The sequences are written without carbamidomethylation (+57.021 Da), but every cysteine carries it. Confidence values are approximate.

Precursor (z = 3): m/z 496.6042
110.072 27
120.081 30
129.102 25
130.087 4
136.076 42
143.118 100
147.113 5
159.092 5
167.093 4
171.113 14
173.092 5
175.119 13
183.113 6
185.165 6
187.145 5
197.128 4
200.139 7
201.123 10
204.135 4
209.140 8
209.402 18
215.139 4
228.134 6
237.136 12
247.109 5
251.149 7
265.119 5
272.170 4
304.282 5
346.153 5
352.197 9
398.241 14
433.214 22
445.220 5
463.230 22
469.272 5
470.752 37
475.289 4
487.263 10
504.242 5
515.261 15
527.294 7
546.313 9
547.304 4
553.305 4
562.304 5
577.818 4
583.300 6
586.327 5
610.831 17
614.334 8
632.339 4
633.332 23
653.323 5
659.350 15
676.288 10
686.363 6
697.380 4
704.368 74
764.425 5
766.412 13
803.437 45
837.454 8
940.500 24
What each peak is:
- imm(H), 110.072
- imm(Y), 136.076
- a_2+, 143.118
- b_2+, 171.113
- y_1+, 175.119
- int(SL-H2O), 183.113
- int(TI-CO), 187.145
- int(TI-H2O), 197.128
- int(SL), 201.123
- int(HV-CO), 209.140
- int(TI), 215.139
- int(HV), 237.136
- int(YT-H2O), 247.109
- int(IH), 251.149
- int(YT), 265.119
- int(TIH), 352.197
- y_4+, 433.214
- y_9++, 470.752
- int(YTIH), 515.261
- y_10++, 527.294
- y_11++, 577.818
- y_6+, 633.332
- y_12++, 659.350
- y_7-H2O+, 686.363
- y_7+, 704.368
- y_8+, 803.437
- b_8-H2O+, 837.454
- y_9+, 940.500
Best hit: GIYTIHVASLGNSR, 0.99
Elemental formula: C65H106N20O20; Precursor error: +1.0 ppm; Intensity explained: 65%; Cleavages seen: 9 of 13; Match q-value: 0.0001; Source protein: protein-serine/threonine phosphatase (TGGT1_282055, S7UW79); Position in protein: 272-285

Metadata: The analysed material came from Toxoplasma gondii GT1. Experimental condition: material: tachyzoites. Digestion enzyme: trypsin. What were the spectra measured on? Q Exactive.